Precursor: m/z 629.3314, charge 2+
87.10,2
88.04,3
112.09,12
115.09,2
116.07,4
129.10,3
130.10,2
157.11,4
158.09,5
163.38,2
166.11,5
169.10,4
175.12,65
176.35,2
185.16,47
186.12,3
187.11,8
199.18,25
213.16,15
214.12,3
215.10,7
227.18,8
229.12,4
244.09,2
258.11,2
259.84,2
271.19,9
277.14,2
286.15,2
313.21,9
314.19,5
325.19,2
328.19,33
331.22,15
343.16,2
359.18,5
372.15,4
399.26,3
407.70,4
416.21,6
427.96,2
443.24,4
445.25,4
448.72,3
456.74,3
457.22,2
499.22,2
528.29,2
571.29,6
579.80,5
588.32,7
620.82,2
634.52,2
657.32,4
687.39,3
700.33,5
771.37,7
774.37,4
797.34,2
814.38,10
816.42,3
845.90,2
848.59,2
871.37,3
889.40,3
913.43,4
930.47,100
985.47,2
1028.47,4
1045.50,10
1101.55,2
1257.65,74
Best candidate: VLDVNEQERR
P(correct): 99%
Modified residues: none; Formula: C51H88N18O19; Calculated mass: 1256.6473 Da; Matched intensity: 79%; Bond coverage: 8 of 9; Protein: S1 motif domain-containing protein (BG04_1262, A0A0B6AJK4)
Marked peaks: 88.04 -> immonium D, 112.09 -> immonium R-NH3, 157.11 -> y1-H2O, 158.09 -> y1-NH3, 175.12 -> y1, 185.16 -> a2, 186.12 -> internal VN-CO, 187.11 -> internal DV-CO, 213.16 -> b2, 214.12 -> internal VN, 215.10 -> internal DV, 229.12 -> internal LD, 244.09 -> internal NE, 258.11 -> internal EQ, 286.15 -> internal ER, 313.21 -> y2-H2O, 314.19 -> y2-NH3, 328.19 -> b3, 331.22 -> y2, 343.16 -> internal VNE, 359.18 -> y5++, 372.15 -> internal NEQ, 416.21 -> y6++, 443.24 -> y3-NH3, 456.74 -> y7-H2O++, 457.22 -> y7-NH3++, 571.29 -> y4-NH3, 579.80 -> y9++, 588.32 -> y4, 620.82 -> precursor-NH3++, 700.33 -> y5-NH3, 814.38 -> y6-NH3, 930.47 -> y7, 1028.47 -> y8-NH3, 1045.50 -> y8, 1257.65 -> precursor

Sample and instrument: The sample was taken from Priestia megaterium NBRC 15308 = ATCC 14581. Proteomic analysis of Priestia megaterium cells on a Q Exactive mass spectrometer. The sample: strain: NBRC 15308 (ATCC 14581). The proteins were cleaved with trypsin. The peptides were measured on Q Exactive.